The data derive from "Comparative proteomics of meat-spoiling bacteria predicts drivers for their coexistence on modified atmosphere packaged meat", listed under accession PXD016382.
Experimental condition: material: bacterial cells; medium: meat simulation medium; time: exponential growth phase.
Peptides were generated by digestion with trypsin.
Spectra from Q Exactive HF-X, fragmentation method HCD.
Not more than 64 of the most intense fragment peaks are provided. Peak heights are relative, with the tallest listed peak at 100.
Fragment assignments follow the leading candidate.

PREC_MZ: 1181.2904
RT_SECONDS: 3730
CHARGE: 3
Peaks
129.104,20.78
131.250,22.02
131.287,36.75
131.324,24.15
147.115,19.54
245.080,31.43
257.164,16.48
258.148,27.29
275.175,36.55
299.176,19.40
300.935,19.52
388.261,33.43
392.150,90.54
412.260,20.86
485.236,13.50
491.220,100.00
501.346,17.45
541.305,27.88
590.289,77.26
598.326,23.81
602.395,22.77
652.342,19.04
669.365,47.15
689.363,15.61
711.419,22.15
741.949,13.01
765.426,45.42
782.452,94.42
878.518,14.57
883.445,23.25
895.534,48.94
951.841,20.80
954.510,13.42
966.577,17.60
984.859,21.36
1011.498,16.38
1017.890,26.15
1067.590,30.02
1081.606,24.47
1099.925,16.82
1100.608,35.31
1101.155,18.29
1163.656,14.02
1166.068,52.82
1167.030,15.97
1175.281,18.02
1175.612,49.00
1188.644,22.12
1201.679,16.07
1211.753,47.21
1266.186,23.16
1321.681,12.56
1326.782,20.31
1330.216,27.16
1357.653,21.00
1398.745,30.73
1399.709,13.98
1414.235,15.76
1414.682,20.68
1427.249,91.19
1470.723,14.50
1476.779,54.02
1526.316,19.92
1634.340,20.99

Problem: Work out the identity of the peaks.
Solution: 147.115: y1+ +K | 275.175: y2+ +Q | 388.261: y3+ +L | 501.346: y4+ +L | 602.395: y5+ +T | 1211.753: y11+ | 1326.782: y12+ +D | 741.949: y13++ +R | 1201.679: y21++ | 1266.186: y22++ +E | 1330.216: y23++ +Q | 1398.745: y24++ +H | 1427.249: y25++ +G | 1476.779: y26++ +V | 1526.316: y27++ +V | 245.080: b2+ +DE | 392.150: b3+ +F | 491.220: b4+ +V | 590.289: b5+ +V | 689.363: b6+ +V | 883.445: b8+ +GH | 1011.498: b9+ +Q | 1166.068: b20++ | 1357.653: b24++ | 1470.723: b26++ +LL | 1634.340: b29++ +TLL | 129.104: y1-H2O+ | 257.164: y2-H2O+ | 258.148: y2-NH3+ | 1175.281: precursor-H2O+++ | 1175.612: precursor-NH3+++

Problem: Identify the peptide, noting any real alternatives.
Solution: DEFVVVGHQESDNLTLFERDPQTGLLTLLQK (near certain)

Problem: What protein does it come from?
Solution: 6-phosphogluconolactonase (CKN69_05660, A0A7Z8G5H1, Carnobacterium divergens), residues 301 to 331.

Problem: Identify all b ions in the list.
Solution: b2, b3, b4, b5, b6, b8, b9, b20, b24, b26 and b29.

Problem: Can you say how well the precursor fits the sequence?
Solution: Against the calculated m/z of 1181.2773, the error is +11.1 ppm.

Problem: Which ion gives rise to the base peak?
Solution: Ion b4+ is the peak at m/z 491.220: the first 4 residues (DEFV), charge 1+.